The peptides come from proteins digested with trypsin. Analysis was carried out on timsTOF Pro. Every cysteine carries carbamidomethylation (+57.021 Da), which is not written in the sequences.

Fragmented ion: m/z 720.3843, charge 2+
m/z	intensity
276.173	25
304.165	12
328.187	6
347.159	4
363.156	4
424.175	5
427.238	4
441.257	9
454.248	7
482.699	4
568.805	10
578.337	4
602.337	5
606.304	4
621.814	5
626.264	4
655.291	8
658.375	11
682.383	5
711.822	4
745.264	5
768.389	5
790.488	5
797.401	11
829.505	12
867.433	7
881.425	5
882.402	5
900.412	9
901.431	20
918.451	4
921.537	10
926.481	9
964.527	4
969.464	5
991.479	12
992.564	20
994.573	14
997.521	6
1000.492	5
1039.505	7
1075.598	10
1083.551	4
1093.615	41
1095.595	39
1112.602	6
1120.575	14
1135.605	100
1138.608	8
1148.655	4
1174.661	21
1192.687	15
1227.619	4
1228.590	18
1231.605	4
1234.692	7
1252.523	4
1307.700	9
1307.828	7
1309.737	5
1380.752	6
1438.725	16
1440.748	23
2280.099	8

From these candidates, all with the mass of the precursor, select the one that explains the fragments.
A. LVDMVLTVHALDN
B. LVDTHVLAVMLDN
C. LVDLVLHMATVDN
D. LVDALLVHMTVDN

C. How many b and y ions match? 4 for A, 4 for B, 10 for C and 7 for D.

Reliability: 0.99
Marked peaks: 328.187 is b(3); 347.159 is y(3); 790.488 is b(7); 882.402 is y(8)-H2O; 900.412 is y(8); 921.537 is b(8); 992.564 is b(9); 1075.598 is b(10)-H2O; 1093.615 is b(10); 1112.602 is y(10); 1174.661 is b(11)-H2O; 1192.687 is b(11); 1227.619 is y(11); 1307.700 is b(12)